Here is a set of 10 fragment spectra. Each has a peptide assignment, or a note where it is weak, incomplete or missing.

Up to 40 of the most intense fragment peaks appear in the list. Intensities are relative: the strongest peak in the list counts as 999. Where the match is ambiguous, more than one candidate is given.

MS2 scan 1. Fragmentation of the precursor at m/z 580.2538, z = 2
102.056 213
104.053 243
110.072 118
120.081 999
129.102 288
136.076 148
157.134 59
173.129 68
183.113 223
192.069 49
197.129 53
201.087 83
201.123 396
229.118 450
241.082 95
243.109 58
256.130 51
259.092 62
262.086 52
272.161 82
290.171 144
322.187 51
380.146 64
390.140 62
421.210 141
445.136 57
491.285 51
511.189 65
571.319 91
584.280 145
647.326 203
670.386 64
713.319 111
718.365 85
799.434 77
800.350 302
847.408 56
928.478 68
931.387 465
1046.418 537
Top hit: IDMSEYME(+14.02)K (confidence 0.55); else LDMSEYME(+14.02)K (confidence 0.30)
Leucine and isoleucine cannot be told apart here.
Measured neutral mass: 1158.493 Da
Fragment assignments (best match): 102.056 [imm(E)]; 104.053 [imm(M)]; 129.102 [y1-H2O]; 136.076 [imm(Y)]; 201.123 [a2]; 229.118 [b2]; 272.161 [y2-H2O]; 290.171 [y2]; 380.146 [int SEY]; 421.210 [y3]; 511.189 [int MSEY]; 584.280 [y4]; 713.319 [y5]; 800.350 [y6]; 931.387 [y7]; 1046.418 [y8]

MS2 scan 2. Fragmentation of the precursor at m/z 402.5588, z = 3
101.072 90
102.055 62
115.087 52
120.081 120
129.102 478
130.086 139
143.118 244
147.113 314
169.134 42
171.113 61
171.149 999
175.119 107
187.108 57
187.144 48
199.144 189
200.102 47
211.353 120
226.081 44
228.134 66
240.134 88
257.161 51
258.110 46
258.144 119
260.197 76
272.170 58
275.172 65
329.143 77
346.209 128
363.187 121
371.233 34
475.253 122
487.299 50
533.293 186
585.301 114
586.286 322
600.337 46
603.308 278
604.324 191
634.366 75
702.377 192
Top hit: TKEGIAAGLSEK via the M+2 peak (confidence 0.85); else something else (confidence 0.15)
Measured neutral mass: 1204.655 Da (M+2 peak)
Fragment assignments: 102.055 [imm(E)]; 129.102 [y1-H2O]; 130.086 [y1-NH3]; 147.113 [y1]; 258.144 [y2-H2O]; 363.187 [y3]; 533.293 [y5]; 600.337 [b6]; 604.324 [y6]

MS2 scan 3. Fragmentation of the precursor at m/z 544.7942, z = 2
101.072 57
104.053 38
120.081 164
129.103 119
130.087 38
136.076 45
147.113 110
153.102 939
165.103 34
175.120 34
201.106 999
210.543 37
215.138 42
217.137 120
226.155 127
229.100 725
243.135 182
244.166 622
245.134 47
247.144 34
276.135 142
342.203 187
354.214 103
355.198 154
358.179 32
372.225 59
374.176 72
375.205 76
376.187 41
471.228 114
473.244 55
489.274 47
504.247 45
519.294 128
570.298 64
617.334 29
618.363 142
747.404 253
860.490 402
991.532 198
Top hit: PMIEVFQPK (confidence 0.99)
Error: +0.2 ppm; Measured neutral mass: 1087.574 Da
Fragment assignments: 101.072 [imm(Q)]; 104.053 [imm(M)]; 120.081 [imm(F)]; 129.103 [y1-H2O]; 130.087 [y1-NH3]; 147.113 [y1]; 201.106 [a2]; 215.138 [int IE-CO]; 217.137 [int MI-CO]; 226.155 [y2-H2O]; 229.100 [b2]; 243.135 [int IE]; 244.166 [y2]; 245.134 [int MI]; 247.144 [int VF]; 276.135 [int FQ]; 342.203 [int IEV]; 354.214 [y3-H2O]; 355.198 [y3-NH3]; 358.179 [int EVF-H2O]; 372.225 [y3]; 374.176 [int MIE]; 375.205 [int VFQ]; 376.187 [int EVF]; 471.228 [b4]; 473.244 [int MIEV]; 489.274 [int IEVF]; 504.247 [int EVFQ]; 519.294 [y4]; 570.298 [b5]; 618.363 [y5]; 747.404 [y6]; 860.490 [y7]; 991.532 [y8]

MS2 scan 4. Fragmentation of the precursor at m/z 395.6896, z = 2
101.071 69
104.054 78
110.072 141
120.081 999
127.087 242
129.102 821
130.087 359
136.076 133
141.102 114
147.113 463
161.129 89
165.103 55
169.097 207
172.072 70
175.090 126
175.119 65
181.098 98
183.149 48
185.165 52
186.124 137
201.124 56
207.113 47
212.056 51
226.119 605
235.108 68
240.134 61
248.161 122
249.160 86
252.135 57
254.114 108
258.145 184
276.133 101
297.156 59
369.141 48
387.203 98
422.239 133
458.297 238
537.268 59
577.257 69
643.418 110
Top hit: unassigned
Measured neutral mass: 789.365 Da

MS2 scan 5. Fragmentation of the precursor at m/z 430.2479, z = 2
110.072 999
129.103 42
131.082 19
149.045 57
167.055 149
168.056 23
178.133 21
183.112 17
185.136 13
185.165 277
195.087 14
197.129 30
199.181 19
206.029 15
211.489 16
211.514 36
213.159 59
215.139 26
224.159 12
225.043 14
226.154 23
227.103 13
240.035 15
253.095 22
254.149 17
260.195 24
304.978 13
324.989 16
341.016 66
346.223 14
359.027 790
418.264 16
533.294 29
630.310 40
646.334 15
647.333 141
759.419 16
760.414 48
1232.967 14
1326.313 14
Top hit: VLNN(+0.98)GTLK (confidence 0.95)
Error: +0.2 ppm; Measured neutral mass: 858.481 Da
Fragment assignments: 129.103 [y1-H2O]; 185.165 [a2]; 213.159 [b2]; 260.195 [y2]; 418.264 [y4]; 533.294 [y5]; 630.310 [y6-NH3]; 647.333 [y6]; 760.414 [y7]

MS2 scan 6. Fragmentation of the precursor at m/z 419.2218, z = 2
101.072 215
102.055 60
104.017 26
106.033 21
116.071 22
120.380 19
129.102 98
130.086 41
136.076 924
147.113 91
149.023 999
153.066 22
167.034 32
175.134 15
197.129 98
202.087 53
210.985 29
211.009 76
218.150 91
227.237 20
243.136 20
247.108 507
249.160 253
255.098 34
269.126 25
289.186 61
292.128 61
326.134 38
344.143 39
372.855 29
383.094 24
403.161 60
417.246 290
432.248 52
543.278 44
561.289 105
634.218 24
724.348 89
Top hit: LYEE(+14.02)AAK (confidence 0.85); else something else (confidence 0.15)
Error: +1.3 ppm; Measured neutral mass: 836.429 Da
Fragment assignments: 102.055 [imm(E)]; 129.102 [y1-H2O]; 130.086 [y1-NH3]; 136.076 [imm(Y)]; 147.113 [y1]; 218.150 [y2]; 249.160 [a2]; 289.186 [y3]; 326.134 [int EE(+14.02)A-H2O]; 344.143 [int EE(+14.02)A]; 432.248 [y4]; 543.278 [y5-H2O]; 561.289 [y5]; 724.348 [y6]

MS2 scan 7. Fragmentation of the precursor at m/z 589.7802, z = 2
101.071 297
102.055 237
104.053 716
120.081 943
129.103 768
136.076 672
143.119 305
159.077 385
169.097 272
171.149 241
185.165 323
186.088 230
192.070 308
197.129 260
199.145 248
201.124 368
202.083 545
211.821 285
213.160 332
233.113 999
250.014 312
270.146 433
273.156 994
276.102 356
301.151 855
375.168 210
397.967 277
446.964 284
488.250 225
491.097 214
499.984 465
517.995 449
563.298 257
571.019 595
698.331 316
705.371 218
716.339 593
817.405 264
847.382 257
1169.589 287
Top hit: TC[+71.0371]VIGNGMVVD (confidence 0.90)
Measured neutral mass: 1177.546 Da
Fragment assignments: 104.053 [imm(M)]; 233.113 [y2]; 276.102 [b2]; 375.168 [b3]; 488.250 [b4]; 698.331 [b7-H2O]; 716.339 [b7]; 847.382 [b8]

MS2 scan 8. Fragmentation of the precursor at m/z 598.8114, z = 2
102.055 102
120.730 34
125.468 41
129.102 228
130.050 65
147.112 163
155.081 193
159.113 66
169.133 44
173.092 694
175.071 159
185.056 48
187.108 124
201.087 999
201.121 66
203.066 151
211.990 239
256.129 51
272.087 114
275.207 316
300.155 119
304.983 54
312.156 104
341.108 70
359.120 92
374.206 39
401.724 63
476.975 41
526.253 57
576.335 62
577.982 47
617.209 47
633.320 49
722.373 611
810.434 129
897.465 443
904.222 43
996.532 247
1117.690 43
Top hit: AEVSSFSVDKK (confidence 0.99)
Error: -0.2 ppm; Measured neutral mass: 1195.608 Da
Fragment assignments: 102.055 [imm(E)]; 129.102 [y1-H2O]; 147.112 [y1]; 159.113 [int VS-CO]; 173.092 [a2]; 175.071 [int SS]; 187.108 [int VS]; 201.087 [b2]; 275.207 [y2]; 300.155 [b3]; 576.335 [y5]; 810.434 [y7]; 897.465 [y8]; 996.532 [y9]

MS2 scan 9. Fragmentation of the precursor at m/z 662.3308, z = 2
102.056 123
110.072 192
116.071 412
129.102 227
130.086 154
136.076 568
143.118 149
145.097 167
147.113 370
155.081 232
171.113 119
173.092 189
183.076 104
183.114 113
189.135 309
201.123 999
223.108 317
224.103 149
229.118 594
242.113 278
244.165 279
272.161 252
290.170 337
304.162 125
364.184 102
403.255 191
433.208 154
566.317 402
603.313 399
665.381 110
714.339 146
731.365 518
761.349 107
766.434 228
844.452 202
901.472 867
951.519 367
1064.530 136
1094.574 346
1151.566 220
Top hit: ATSYGIQGIEDR(+14.02) (confidence 0.80); else ATSYGIQGIED(+14.02)R (confidence 0.05)
These differ only in where the modification sits.
Measured neutral mass: 1322.647 Da
Fragment assignments (best match): 102.056 [imm(E)]; 136.076 [imm(Y)]; 143.118 [int GI-CO]; 145.097 [a2]; 155.081 [b2-H2O]; 171.113 [int GI]; 173.092 [b2]; 189.135 [y1]; 242.113 [b3-H2O]; 304.162 [y2]; 433.208 [y3]; 603.313 [y5]; 714.339 [y6-NH3]; 731.365 [y6]; 761.349 [b8-NH3]; 844.452 [y7]; 901.472 [y8]; 1064.530 [y9]; 1151.566 [y10]

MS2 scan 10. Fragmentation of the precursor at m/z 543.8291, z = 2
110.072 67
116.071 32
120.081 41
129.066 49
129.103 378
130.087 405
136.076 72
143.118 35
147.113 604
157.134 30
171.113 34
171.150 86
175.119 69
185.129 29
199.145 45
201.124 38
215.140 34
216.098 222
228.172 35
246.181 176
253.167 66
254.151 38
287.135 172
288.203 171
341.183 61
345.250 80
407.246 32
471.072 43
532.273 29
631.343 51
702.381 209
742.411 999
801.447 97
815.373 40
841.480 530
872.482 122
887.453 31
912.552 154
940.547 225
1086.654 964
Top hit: LRE(+14.02)ITDVVK (confidence 0.25); else LREITD(+14.02)VVK (confidence 0.15); else something else (confidence 0.60)
These differ only in where the modification sits.
Measured neutral mass: 1085.644 Da
Fragment assignments (best match): 129.103 [y1-H2O]; 130.087 [y1-NH3]; 147.113 [y1]; 171.150 [int VV-CO]; 199.145 [int VV]; 215.140 [int IT]; 228.172 [y2-H2O]; 246.181 [y2]; 253.167 [b2-NH3]; 345.250 [y3]; 742.411 [b6]; 841.480 [b7]; 912.552 [a8]; 940.547 [b8]; 1086.654 [precursor]

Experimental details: The sample was taken from Bacillus subtilis subsp. subtilis str. 168. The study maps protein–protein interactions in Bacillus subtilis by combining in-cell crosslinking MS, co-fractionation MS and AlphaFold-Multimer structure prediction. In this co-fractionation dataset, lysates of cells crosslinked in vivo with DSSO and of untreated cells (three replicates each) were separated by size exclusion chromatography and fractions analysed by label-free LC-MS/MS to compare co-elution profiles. Cleaved with trypsin. Analysis was carried out on Q Exactive.